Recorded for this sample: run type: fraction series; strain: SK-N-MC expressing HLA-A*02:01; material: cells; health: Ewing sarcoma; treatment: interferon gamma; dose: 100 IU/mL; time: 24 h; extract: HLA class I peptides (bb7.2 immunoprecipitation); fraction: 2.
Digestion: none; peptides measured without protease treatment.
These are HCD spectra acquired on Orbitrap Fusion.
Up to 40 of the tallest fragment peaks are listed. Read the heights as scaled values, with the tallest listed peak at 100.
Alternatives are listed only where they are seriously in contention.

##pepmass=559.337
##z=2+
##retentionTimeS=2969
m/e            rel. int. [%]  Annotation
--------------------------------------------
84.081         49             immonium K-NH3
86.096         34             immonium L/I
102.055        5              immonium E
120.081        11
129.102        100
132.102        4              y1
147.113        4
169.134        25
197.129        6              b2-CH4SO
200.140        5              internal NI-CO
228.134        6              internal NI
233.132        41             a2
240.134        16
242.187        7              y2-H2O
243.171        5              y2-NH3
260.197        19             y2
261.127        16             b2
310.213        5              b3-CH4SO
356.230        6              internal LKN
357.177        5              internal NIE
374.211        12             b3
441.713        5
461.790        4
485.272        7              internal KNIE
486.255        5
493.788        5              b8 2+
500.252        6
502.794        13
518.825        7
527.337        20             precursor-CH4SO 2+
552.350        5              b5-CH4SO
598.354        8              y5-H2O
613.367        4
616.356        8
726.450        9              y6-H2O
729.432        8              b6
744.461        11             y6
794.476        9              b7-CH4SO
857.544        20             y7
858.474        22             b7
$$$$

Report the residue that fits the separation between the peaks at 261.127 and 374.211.
They sit 113.084 apart, and that matches leucine or isoleucine (L/I) (residue mass 113.084).

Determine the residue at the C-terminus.
That is leucine or isoleucine (L/I).

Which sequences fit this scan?
M[Oxidation]ILKNIEKI, probability 0.99

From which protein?
Proteasome activator complex subunit 3 (PSME3, P61289), residues 234 to 242.

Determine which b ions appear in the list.
b2, b3, b6, b7 and b8.

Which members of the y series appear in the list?
y1, y2, y6 and y7.